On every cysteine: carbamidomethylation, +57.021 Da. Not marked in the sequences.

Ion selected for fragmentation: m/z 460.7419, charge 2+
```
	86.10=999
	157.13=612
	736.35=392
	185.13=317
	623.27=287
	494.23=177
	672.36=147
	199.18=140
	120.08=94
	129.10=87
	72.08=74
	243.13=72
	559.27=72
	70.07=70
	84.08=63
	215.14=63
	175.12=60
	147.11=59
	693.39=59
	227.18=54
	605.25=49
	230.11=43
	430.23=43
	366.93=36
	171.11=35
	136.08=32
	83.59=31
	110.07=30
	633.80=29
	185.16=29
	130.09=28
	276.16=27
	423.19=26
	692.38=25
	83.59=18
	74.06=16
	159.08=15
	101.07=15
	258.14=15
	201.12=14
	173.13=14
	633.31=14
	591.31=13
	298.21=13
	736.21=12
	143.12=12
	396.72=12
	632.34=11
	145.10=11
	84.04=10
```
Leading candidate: ALIEAM(+15.99)EK 0.99
Mods: oxidation on M6 | Precursor error: +0.8 ppm | Order not fixed by the main ion series: A1-L2
Ion assignments: 147.11 = y1, 276.16 = y2, 423.19 = y3, 494.23 = y4, 623.27 = y5, 736.35 = y6, 185.13 = b2, 298.21 = b3, 129.10 = y1-H2O, 130.09 = y1-NH3, 258.14 = y2-H2O, 430.23 = y4-CH4SO, 559.27 = y5-CH4SO, 672.36 = y6-CH4SO, 157.13 = a2, 199.18 = LI-CO internal, 215.14 = IE-CO internal, 227.18 = LI internal, 243.13 = IE internal, 84.04 = immonium E-H2O, 84.08 = immonium K-NH3, 86.10 = immonium L/I

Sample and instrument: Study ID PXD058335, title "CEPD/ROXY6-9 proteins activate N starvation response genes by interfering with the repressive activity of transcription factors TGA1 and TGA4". The sample material stems from Arabidopsis thaliana. Recorded for this sample: strain: Col-0; material: root; treatment: biotin 150 µM, 1 h; extract: streptavidin pull-down of biotinylated proteins. Digestion enzyme: trypsin. What were the spectra measured on? Q Exactive HF. Processing: isotope clusters collapsed and converted to charge 1; other peaks left as measured.